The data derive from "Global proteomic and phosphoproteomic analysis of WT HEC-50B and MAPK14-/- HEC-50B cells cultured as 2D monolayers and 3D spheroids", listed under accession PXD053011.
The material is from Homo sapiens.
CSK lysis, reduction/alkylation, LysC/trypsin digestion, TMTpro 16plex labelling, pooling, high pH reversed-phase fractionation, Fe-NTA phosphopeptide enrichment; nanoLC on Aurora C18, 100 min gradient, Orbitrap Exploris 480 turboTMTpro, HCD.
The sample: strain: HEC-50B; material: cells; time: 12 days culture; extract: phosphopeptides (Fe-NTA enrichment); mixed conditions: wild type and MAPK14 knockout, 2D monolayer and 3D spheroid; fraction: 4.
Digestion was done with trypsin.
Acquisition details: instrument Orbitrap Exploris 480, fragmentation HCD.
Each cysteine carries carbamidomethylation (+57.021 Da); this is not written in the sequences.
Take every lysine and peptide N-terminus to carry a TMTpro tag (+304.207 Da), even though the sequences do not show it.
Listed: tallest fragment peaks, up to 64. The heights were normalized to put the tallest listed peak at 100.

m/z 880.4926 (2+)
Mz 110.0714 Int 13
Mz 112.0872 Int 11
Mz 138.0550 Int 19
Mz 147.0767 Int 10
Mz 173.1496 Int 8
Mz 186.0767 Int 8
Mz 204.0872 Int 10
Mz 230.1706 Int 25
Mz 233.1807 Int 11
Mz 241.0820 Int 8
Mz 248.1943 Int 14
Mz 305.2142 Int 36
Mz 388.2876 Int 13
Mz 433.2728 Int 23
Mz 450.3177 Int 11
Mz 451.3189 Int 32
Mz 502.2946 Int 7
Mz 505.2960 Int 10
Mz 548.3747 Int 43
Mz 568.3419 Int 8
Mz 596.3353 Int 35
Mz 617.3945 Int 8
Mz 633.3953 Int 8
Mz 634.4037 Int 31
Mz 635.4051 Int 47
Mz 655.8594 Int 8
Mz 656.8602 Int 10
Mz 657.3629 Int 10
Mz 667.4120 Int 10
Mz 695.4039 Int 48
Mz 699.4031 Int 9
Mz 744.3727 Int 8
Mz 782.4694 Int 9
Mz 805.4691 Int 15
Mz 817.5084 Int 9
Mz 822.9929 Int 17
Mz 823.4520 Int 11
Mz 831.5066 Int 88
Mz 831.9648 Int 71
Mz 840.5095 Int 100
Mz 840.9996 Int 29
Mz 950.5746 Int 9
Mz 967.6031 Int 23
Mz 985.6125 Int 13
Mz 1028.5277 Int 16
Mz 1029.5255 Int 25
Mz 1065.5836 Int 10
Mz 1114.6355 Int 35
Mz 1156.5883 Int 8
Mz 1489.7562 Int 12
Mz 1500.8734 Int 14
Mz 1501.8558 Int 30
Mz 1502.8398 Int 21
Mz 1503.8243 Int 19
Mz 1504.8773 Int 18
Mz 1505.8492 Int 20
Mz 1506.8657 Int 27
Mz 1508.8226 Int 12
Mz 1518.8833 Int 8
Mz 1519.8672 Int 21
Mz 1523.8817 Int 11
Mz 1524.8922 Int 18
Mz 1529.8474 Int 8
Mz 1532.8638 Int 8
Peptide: QYVPPRS[Phospho]PK [99%]
Modified residues: phosphorylation on S7 | Precursor error: +1.6 ppm | Share of listed intensity explained: 32% | Backbone bonds with an ion: 5 of 8 | Source protein: La-related protein 4 (LARP4, Q71RC2) | Order taken from the database: P4-S7
Fragment matches:
  451.3189 y1
  548.3747 y2
  1065.5836 y6
  433.2728 b1
  596.3353 b2
  695.4039 b3
  617.3945 y3-H3PO4
  967.6031 y6-H3PO4
  1114.6355 b7-H3PO4
  568.3419 a2
  667.4120 a3
  831.5066 prec-H3PO4 2+
  112.0872 Imm-R-NH3
  305.2142 intact tag